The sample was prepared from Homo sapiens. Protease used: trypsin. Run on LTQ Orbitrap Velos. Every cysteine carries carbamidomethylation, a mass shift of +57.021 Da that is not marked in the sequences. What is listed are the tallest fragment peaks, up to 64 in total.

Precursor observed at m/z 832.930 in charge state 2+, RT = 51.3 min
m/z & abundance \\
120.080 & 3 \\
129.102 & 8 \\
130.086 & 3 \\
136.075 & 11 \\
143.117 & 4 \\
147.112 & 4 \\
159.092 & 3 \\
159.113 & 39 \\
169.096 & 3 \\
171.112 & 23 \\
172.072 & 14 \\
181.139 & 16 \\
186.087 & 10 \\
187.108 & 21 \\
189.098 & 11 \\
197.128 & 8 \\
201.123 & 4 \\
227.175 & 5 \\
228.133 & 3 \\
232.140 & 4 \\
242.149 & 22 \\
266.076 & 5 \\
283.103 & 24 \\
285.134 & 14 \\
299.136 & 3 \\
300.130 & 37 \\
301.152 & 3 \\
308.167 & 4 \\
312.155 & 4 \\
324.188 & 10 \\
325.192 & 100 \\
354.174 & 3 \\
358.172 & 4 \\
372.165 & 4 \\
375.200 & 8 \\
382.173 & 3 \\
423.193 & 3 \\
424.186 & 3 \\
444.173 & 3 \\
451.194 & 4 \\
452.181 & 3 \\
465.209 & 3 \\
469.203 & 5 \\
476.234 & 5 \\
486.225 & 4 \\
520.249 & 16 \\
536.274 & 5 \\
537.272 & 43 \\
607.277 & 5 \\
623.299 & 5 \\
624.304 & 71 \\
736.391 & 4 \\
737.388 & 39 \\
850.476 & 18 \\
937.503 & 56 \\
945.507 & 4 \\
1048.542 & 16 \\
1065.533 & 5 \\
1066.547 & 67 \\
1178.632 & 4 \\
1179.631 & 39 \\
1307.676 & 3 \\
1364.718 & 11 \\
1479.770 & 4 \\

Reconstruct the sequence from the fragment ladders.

The 2+ precursor ion, m/z 832.930, has neutral mass 1663.845 Da.

y ladder, starting at 19.018 for water plus a proton, read from the C-terminus:
y1 181.139: +162.121 = R(+6.02)
y3 325.192: +144.053 = a gap (could be G + S, in either order)
y5 537.272: +212.080 = a gap (could be D + P, in either order)
y6 624.304: +87.032 = S
y7 737.388: +113.084 = L/I
y8 850.476: +113.088 = L/I
y9 937.503: +87.027 = S
y10 1066.547: +129.044 = E
y11 1179.631: +113.084 = L/I
y13 1364.718: +185.087 = a gap (could be A + N, or G + Q, in either order)
Interval from the last y ion to the full peptide (MH+): 300.13 = a gap (could be H + Y, or N + W, in either order)

Stepping through the b ions from the N-terminus, beginning from a proton (1.007):
b2 187.108: +186.101 = a gap (could be S + V, in either order)
b3 301.152: +114.044 = N
b4 358.172: +57.020 = G
b5 486.225: +128.053 = Q

Together the steps give (186.101 Da)NGQLESLLS(212.080 Da)(144.053 Da)R[Label:13C(6)], with each open stretch written as its mass. I and L are not distinguished.

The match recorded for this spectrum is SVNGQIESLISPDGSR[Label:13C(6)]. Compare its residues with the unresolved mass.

186.101 Da is SV, whose residues add up to 186.100.
212.080 Da is PD, whose residues add up to 212.080.
144.053 Da is GS, whose residues add up to 144.053.
Peptide mass: 1663.847 Da (calculated).

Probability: 99%
Ions assigned: 159.113 (a2), 169.096 (b2-H2O), 172.072 (int(NG)), 181.139 (y1), 186.087 (int(GQ)), 187.108 (b2), 201.123 (int(SL)), 227.175 (int(LI)), 242.149 (int(QI)), 300.130 (int(NGQ)), 301.152 (b3), 308.167 (y3-NH3), 325.192 (y3), 358.172 (b4), 423.193 (y4-NH3), 469.203 (b5-NH3), 486.225 (b5), 520.249 (y5-NH3), 537.272 (y5), 607.277 (y6-NH3), 624.304 (y6), 737.388 (y7), 850.476 (y8), 937.503 (y9), 1048.542 (y10-H2O), 1066.547 (y10), 1179.631 (y11), 1364.718 (y13)